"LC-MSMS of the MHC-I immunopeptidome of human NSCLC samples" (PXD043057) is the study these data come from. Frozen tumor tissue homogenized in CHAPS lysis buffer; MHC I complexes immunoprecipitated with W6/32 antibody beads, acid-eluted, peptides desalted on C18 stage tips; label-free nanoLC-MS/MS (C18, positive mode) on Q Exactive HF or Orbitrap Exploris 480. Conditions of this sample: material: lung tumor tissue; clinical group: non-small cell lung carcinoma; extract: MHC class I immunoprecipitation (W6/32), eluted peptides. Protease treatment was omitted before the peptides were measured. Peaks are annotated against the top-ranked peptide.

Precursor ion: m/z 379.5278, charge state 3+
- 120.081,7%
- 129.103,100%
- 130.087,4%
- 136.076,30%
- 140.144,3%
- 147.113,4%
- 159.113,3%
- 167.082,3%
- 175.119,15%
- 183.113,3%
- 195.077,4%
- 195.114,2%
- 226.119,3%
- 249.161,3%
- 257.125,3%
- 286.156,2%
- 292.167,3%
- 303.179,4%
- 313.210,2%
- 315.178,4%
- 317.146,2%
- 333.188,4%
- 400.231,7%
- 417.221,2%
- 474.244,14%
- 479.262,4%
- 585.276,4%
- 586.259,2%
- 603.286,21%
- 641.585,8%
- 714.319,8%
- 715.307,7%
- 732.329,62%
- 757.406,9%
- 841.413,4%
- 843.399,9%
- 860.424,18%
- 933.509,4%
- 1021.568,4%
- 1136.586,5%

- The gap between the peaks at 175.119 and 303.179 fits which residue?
  The step is 128.060; glutamine (Q) has residue mass 128.059 and matches it.

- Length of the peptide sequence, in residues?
  It contains 9 residues.

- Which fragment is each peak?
  m/z 136.076: imm Y
m/z 175.119: y1
m/z 249.161: a2
m/z 286.156: y2-NH3
m/z 292.167: internal YK
m/z 303.179: y2
m/z 417.221: y3
m/z 474.244: y4
m/z 585.276: y5-H2O
m/z 586.259: y5-NH3
m/z 603.286: y5
m/z 714.319: y6-H2O
m/z 715.307: y6-NH3
m/z 732.329: y6
m/z 843.399: y7-NH3
m/z 860.424: y7

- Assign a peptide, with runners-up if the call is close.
  LYKEEGNQR (prob. 0.99)

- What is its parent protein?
  Tetratricopeptide repeat protein 9C (TTC9C, Q8N5M4), residues 10 to 18.